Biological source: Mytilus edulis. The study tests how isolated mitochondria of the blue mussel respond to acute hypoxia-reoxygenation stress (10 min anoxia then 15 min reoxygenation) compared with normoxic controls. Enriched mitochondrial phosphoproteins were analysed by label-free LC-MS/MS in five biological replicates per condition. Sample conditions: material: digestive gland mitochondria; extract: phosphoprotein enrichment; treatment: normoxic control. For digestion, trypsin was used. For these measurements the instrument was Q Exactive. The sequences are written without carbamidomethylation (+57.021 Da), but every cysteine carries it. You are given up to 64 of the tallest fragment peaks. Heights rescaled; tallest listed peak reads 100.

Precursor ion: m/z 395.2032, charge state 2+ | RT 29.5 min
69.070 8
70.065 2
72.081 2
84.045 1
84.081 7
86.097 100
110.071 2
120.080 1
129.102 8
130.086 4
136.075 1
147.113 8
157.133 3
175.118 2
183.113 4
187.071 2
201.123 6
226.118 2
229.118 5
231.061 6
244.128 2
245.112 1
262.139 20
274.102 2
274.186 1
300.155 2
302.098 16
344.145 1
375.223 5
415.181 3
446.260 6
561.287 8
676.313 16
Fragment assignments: 84.081 = imm K-NH3; 86.097 = imm L/I; 129.102 = y1-H2O; 130.086 = y1-NH3; 147.113 = y1; 187.071 = int DA; 201.123 = a2; 229.118 = b2; 231.061 = int DD; 244.128 = y2-H2O; 245.112 = y2-NH3; 262.139 = y2; 300.155 = int DAI; 302.098 = int DDA; 344.145 = b3; 375.223 = y3; 415.181 = b4; 446.260 = y4; 561.287 = y5; 676.313 = y6
Call: IDDAIDK
Confidence: very high, 98%
Alternatives: none found
Modified residues: none
Elemental formula: C33H56N8O14
Error: +0.3 ppm
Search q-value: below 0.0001
Precursor neutral mass: 788.392 Da
Order not fixed by the main ion series: none